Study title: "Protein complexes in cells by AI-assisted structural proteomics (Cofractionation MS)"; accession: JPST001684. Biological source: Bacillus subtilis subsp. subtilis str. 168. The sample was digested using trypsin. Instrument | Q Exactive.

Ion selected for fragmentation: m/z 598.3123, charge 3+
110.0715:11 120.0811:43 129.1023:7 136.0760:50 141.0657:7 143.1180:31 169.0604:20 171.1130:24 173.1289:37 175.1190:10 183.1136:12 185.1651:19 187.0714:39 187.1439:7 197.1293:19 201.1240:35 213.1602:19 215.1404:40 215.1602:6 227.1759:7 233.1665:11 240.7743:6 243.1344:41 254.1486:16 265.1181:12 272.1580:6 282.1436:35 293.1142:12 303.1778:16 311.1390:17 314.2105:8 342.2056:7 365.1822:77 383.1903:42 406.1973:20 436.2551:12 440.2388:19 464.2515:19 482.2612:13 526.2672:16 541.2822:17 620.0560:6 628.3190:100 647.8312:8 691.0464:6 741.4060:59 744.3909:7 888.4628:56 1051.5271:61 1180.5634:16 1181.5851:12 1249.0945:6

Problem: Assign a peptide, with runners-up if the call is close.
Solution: EGLTVLEYFISTHGAR (99%)

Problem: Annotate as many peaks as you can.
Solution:
175.1190 y1
303.1778 y3
440.2388 y4
541.2822 y5
628.3190 y6
741.4060 y7
888.4628 y8
1051.5271 y9
526.2672 y9^2
1180.5634 y10
187.0714 b2
169.0604 b2-H2O
282.1436 b3-H2O
383.1903 b4-H2O
482.2612 b5-H2O
272.1580 a3
143.1180 internal GL-CO
171.1130 internal GL
173.1289 internal TV-CO
183.1136 internal TV-H2O
185.1651 internal VL-CO
187.1439 internal LT-CO
197.1293 internal LT-H2O
201.1240 internal TV
213.1602 internal VL
215.1404 internal LT
243.1344 internal LE
265.1181 internal EY-CO
293.1142 internal EY
311.1390 internal YF
406.1973 internal LEY
110.0715 imm H
120.0811 imm F
136.0760 imm Y

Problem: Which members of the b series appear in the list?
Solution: b2.

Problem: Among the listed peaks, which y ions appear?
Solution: y1, y3, y4, y5, y6, y7, y8, y9 and y10.